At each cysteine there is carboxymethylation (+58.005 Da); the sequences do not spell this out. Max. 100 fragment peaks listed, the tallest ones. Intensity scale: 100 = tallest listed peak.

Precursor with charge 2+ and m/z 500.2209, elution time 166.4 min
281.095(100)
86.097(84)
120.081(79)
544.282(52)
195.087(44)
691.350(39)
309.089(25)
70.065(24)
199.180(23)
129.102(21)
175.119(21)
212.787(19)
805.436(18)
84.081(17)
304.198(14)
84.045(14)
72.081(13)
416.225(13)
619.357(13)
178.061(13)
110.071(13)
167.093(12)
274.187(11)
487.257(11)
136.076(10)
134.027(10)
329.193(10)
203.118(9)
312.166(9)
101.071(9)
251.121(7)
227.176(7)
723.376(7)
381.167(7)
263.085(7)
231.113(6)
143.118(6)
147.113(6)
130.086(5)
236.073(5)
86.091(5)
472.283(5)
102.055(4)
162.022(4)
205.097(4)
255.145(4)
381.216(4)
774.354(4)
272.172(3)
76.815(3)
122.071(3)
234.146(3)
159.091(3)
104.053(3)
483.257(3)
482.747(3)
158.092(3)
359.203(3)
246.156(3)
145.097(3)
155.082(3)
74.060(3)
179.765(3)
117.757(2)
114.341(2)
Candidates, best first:
- CFFGASPGR [0.98]
Mods: only the fixed ones
Monoisotopic mass: 998.4280 Da
Cleavages seen: 6 of 8
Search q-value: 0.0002
Measured neutral mass: 998.427 Da
Fragment assignments: 70.065 -> immonium P; 120.081 -> immonium F; 134.027 -> a1; 155.082 -> internal PG; 158.092 -> y1-NH3; 175.119 -> y1; 205.097 -> internal FG; 281.095 -> a2; 309.089 -> b2; 312.166 -> y3-NH3; 329.193 -> y3; 416.225 -> y4; 487.257 -> y5; 544.282 -> y6; 691.350 -> y7

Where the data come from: The study's record names Callithrix jacchus and Mus musculus. The sample: health: normal; time: adult; extract: postsynaptic density fraction. The enzyme used for digestion was trypsin. These are HCD spectra acquired on Q Exactive HF-X.